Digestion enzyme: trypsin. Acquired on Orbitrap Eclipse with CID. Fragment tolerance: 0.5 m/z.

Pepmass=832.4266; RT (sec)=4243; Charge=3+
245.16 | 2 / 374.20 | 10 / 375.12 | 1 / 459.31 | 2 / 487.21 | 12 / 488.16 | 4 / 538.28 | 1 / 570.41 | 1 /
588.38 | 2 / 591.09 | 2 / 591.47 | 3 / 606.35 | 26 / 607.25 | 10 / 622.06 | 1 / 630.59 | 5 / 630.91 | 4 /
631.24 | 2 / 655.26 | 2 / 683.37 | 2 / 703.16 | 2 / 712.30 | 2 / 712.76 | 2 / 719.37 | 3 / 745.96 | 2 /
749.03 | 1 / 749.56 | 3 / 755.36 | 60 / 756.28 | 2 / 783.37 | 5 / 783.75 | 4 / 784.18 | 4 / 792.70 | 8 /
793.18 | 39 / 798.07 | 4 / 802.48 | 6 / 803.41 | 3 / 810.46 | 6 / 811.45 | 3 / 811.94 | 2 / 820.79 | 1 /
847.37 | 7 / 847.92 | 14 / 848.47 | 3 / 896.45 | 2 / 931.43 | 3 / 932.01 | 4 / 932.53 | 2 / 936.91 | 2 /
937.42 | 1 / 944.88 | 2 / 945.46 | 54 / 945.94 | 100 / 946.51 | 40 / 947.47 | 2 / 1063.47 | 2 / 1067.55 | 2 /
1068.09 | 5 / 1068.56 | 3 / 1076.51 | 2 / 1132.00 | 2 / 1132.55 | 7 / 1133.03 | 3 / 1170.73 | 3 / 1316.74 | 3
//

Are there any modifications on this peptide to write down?
Yes. On the peptide: a TMTpro tag on the N-terminus.

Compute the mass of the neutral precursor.
2494.258 Da, which is the difference m/z − 1.00728 multiplied by 3.

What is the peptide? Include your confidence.
#1 (tmtpro)-VYAGDQHPHGAQQPVPFEIT, confident, 99%

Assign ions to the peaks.
y5	606.35
y5 isotope	607.25
b11 2+	719.37
b18 3+	755.36
b12 2+	783.37
b19 3+	793.18
y7	802.48
y7 isotope	803.41
b5	810.46
b5 isotope	811.45
b13 2+	847.92
b15 2+	945.94